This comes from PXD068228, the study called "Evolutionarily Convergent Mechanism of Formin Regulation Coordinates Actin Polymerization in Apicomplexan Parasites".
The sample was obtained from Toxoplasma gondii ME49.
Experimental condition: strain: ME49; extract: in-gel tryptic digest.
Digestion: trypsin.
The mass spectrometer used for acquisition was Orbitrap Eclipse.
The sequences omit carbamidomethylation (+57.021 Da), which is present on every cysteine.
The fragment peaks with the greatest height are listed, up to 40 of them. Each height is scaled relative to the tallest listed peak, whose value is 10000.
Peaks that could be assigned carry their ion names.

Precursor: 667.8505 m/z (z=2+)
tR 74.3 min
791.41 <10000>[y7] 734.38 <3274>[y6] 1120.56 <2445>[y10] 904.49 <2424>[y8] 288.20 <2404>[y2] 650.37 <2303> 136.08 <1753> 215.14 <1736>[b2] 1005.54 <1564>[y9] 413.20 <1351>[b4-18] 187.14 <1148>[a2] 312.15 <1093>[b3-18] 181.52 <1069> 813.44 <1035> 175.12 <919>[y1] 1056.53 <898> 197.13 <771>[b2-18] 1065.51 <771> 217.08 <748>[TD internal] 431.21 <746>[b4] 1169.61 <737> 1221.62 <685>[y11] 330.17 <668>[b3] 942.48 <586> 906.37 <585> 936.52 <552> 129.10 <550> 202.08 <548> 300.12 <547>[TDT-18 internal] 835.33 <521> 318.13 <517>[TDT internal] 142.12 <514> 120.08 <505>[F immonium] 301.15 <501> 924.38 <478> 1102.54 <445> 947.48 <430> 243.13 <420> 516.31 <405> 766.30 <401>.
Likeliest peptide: LTDTLGPSFDIR
Confidence: 99%
Formula: C59H95N15O20 | Calculated monoisotopic mass: 1333.6878 Da | Error: -1.0 ppm | Intensity explained: 68% | Bonds covered: 8 of 11 | Protein match: Adenylate cyclase, putative (TGME49_270865, S8EYF2) | Residues: 105-116 | Organism: Toxoplasma gondii | Order not fixed by the main ion series: P7-D10
Probable second peptide in the scan: AVHNDDNSAYLSNVLNEYPGAHIR/4 at m/z 668.07, with 650.37 = y6, 813.44 = y7, 924.38 = b9, 942.48 = y8, 1056.53 = y9, 1169.61 = y10